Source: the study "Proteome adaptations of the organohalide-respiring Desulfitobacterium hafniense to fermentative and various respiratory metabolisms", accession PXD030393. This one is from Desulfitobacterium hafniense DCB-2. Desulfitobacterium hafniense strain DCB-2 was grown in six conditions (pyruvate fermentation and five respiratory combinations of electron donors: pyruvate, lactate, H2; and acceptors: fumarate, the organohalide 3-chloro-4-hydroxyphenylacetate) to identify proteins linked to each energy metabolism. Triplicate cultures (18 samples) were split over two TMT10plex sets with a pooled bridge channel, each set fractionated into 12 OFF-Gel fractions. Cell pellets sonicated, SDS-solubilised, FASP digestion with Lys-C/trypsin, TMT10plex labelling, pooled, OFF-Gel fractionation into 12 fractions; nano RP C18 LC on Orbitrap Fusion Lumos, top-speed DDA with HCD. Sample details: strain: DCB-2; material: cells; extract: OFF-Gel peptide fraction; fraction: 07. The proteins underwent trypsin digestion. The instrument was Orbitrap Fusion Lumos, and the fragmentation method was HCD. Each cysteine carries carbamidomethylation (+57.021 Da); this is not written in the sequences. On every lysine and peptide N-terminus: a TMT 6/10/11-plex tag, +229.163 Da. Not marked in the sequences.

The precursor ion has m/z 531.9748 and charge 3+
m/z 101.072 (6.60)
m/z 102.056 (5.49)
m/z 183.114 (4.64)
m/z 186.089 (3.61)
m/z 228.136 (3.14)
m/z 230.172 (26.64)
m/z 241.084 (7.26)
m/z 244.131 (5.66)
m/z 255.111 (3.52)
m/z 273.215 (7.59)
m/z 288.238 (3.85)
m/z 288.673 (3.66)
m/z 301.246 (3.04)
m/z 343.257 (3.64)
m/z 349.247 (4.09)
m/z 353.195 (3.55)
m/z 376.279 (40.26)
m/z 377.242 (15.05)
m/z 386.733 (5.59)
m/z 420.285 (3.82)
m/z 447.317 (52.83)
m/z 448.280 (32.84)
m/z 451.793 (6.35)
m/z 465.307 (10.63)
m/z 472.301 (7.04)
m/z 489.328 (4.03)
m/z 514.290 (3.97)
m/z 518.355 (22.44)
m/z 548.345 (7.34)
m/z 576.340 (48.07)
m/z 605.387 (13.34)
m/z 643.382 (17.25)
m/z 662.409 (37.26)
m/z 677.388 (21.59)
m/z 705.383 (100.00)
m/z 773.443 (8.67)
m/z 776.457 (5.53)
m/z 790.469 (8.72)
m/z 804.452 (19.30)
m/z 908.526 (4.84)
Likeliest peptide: FAQEVQGSAAK (very high)
PTMs: only the fixed ones; Precursor error: +6.1 ppm; Intensity explained: 83%; Bonds covered: 10 of 10; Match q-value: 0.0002; Protein's organism: Desulfitobacterium hafniense; Stretches of unproven order: none
Ion assignments:
m/z 101.072 (6.60) (Q immonium)
m/z 102.056 (5.49) (E immonium)
m/z 183.114 (4.64) (n/a)
m/z 186.089 (3.61) (internal QG)
m/z 228.136 (3.14) (internal VQ)
m/z 230.172 (26.64) (whole tag)
m/z 241.084 (7.26) (n/a)
m/z 244.131 (5.66) (n/a)
m/z 255.111 (3.52) (n/a)
m/z 273.215 (7.59) (n/a)
m/z 288.238 (3.85) (n/a)
m/z 288.673 (3.66) (n/a)
m/z 301.246 (3.04) (n/a)
m/z 343.257 (3.64) (n/a)
m/z 349.247 (4.09) (a1)
m/z 353.195 (3.55) (n/a)
m/z 376.279 (40.26) (y1)
m/z 377.242 (15.05) (b1)
m/z 386.733 (5.59) (y6-H2O++)
m/z 420.285 (3.82) (a2)
m/z 447.317 (52.83) (y2)
m/z 448.280 (32.84) (b2)
m/z 451.793 (6.35) (n/a)
m/z 465.307 (10.63) (n/a)
m/z 472.301 (7.04) (n/a)
m/z 489.328 (4.03) (n/a)
m/z 514.290 (3.97) (n/a)
m/z 518.355 (22.44) (y3)
m/z 548.345 (7.34) (a3)
m/z 576.340 (48.07) (b3)
m/z 605.387 (13.34) (y4)
m/z 643.382 (17.25) (n/a)
m/z 662.409 (37.26) (y5)
m/z 677.388 (21.59) (a4)
m/z 705.383 (100.00) (b4)
m/z 773.443 (8.67) (y6-NH3)
m/z 776.457 (5.53) (a5)
m/z 790.469 (8.72) (y6)
m/z 804.452 (19.30) (b5)
m/z 908.526 (4.84) (n/a)